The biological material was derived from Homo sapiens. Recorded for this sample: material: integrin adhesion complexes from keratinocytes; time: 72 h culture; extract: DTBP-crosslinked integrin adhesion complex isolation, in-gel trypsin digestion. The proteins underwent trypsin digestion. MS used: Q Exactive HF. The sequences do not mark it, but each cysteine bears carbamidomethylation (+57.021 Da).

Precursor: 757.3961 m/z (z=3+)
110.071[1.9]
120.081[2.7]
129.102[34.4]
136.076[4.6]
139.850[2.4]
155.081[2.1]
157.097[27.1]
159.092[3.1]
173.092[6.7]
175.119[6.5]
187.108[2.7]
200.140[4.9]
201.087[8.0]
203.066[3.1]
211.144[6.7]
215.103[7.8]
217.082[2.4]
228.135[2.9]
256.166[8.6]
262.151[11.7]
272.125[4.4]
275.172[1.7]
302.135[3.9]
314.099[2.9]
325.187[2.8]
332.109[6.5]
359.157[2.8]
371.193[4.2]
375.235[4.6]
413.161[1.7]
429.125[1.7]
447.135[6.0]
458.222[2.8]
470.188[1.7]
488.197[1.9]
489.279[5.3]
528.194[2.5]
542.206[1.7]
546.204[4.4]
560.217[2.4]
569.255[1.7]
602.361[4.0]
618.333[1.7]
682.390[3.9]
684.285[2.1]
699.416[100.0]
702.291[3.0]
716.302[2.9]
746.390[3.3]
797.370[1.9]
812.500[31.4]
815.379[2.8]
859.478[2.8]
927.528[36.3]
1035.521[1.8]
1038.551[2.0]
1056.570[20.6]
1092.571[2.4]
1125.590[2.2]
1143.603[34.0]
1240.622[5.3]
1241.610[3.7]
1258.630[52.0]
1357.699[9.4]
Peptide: NLGNWKEEAQQLLQNGKSGR (very likely)
Mods: none
Molecular formula: C96H156N32O32
Precursor error: +4.5 ppm
Share of listed intensity explained: 5%
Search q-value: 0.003
Taxon: Homo sapiens
Fragment ions:
mz,ion
175.119,y1 +R
618.333,y6
746.390,y7 +Q
859.478,y8 +L
228.135,b2 +NL
200.140,a2
159.092,W immonium